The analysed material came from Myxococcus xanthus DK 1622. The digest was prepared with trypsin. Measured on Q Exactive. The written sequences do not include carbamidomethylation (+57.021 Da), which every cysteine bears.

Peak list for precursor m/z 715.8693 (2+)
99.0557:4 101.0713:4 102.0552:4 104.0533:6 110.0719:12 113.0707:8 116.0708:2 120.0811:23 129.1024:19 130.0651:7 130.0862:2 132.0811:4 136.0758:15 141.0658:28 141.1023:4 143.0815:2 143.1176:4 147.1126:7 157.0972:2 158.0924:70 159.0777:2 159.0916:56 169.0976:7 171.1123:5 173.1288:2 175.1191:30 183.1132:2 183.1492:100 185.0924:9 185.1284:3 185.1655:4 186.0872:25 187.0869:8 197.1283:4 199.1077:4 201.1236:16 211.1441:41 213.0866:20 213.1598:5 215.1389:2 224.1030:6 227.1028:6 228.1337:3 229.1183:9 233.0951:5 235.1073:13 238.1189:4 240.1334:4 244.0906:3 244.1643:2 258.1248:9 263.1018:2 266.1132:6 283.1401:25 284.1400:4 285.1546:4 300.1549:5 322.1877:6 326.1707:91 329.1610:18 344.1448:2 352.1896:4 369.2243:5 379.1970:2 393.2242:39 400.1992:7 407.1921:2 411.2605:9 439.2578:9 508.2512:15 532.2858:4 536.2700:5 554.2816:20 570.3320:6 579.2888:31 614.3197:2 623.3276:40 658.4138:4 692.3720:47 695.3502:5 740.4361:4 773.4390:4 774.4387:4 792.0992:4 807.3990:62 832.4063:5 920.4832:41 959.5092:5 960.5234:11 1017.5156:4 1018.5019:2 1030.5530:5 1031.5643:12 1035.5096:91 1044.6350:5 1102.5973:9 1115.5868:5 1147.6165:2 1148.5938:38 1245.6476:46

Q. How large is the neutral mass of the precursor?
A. Neutral mass = 2 × (m/z − 1.00728) = 1429.724 Da.

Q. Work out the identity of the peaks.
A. 175.1191 = y1, 322.1877 = y2, 393.2242 = y3, 508.2512 = y4, 579.2888 = y5, 692.3720 = y6, 807.3990 = y7, 920.4832 = y8, 1035.5096 = y9, 1148.5938 = y10, 1245.6476 = y11, 623.3276 = y11++, 186.0872 = b2, 283.1401 = b3, 614.3197 = y11-H2O++, 266.1132 = b3-NH3, 379.1970 = b4-NH3, 158.0924 = a2, 141.1023 = int AP-CO, 169.0976 = int AP, 183.1492 = int PL-CO, 185.1284 = int LA, 201.1236 = int LD-CO, 211.1441 = int PL, 229.1183 = int LD, 300.1549 = int DLA, 326.1707 = int PLD, 344.1448 = int DLD, 439.2578 = int PLDL, 554.2816 = int PLDLD, 120.0811 = imm. F

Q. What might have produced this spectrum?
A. NAPLDLDLADAFR - 0.99